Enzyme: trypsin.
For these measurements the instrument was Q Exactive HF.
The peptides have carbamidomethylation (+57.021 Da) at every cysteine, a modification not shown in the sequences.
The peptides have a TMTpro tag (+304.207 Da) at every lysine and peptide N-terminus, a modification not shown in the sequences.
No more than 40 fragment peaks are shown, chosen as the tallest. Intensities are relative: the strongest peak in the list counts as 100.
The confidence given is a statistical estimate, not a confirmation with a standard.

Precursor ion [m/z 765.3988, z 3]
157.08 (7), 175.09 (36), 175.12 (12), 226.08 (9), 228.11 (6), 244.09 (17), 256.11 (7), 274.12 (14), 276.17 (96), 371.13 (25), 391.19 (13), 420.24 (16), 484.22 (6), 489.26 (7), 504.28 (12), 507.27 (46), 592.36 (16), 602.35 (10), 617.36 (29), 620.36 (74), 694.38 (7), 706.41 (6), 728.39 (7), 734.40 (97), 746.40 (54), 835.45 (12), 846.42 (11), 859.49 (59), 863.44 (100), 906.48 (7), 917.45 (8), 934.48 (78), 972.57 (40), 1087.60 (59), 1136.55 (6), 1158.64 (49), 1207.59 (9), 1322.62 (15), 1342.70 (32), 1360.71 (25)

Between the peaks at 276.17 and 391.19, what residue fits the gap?
Gap: 115.02 | Match: aspartate (D) | Residue mass: 115.03

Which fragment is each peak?
  175.12 y1 +R
  276.17 y2 +T
  391.19 y3 +D
  504.28 y4 +L
  617.36 y5 +L
  746.40 y6 +E
  859.49 y7 +L
  972.57 y8 +L
  1087.60 y9 +D
  1158.64 y10 +A
  1360.71 y11 +W(ox)
  420.24 b1 +D
  507.27 b2 +S
  620.36 b3 +L
  734.40 b4 +N
  863.44 b5 +E
  934.48 b6 +A
  1136.55 b7 +W(ox)
  1207.59 b8 +A
  1322.62 b9 +D
  728.39 y6-18
  1342.70 y11-18
  489.26 b2-18
  602.35 b3-18
  846.42 b5-17
  917.45 b6-17
  592.36 a3
  706.41 a4
  835.45 a5
  906.48 a6
  226.08 internal NE-18
  244.09 internal NE
  274.12 internal AW(ox)

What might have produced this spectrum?
DSLNEAW(ox)ADLLELLDTR
Estimated confidence: high

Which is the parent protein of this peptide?
Spectrin beta chain, non-erythrocytic 2 (Sptbn2, Q9QWN8), residues 1777 to 1793.

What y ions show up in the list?
y1, y2, y3, y4, y5, y6, y7, y8, y9, y10 and y11.

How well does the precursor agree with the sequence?
Against the calculated m/z of 765.3994, the error is -0.7 ppm.

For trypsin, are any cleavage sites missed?
No missed sites.